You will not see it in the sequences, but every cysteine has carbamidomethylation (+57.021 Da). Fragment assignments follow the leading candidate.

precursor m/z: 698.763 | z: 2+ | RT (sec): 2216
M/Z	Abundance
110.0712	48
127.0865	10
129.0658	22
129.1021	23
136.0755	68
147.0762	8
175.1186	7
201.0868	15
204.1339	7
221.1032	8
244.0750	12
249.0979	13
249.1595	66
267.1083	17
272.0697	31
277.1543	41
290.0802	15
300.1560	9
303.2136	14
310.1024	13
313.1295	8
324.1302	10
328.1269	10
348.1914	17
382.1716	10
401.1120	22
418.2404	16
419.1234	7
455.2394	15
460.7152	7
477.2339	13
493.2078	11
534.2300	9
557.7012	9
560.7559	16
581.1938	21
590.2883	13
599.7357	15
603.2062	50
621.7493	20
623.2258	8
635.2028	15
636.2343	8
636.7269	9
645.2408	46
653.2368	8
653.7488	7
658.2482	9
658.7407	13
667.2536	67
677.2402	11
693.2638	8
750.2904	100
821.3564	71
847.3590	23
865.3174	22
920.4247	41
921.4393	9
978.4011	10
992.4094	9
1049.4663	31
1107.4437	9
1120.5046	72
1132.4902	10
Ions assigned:
m/z 204.1339: y2 +GK
m/z 493.2078: y4 +CE
m/z 653.2368: y5 +C
m/z 750.2904: y6 +P
m/z 865.3174: y7 +D
m/z 978.4011: y8 +L
m/z 1107.4437: y9 +E
m/z 290.0802: b2 +EC
m/z 419.1234: b3 +E
m/z 129.1021: y1-H2O
m/z 272.0697: b2-H2O
m/z 401.1120: b3-H2O
Peptide: ECELDPCCEGK
Conf.: 99%
Lower-ranked matches: none in contention
Mods: only the fixed ones; Formula: C53H85N15O23S3; Bond coverage: 7 of 10; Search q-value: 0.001; Protein match: ADAM metallopeptidase domain 9 (ADAM9, A0ABI0NXJ6); Residues: 462-472; Residues whose order the peaks leave open: E1-C2, C8-E9, G10-K11
Probably mixed in: YLAEVACGDDRK (2+), giving b2 277.1543, y2 303.2136, b3 348.1914, y3 418.2404, b4 477.2339, y5 590.2883, y7 821.3564, y8 920.4247, y9 1049.4663, y10 1120.5046

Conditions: The sample was obtained from Bos taurus. Sample details: material: rod outer segment membranes. Enzyme used for proteolysis: trypsin. Peptides were fragmented with HCD and the spectra were recorded on Orbitrap Exploris 480.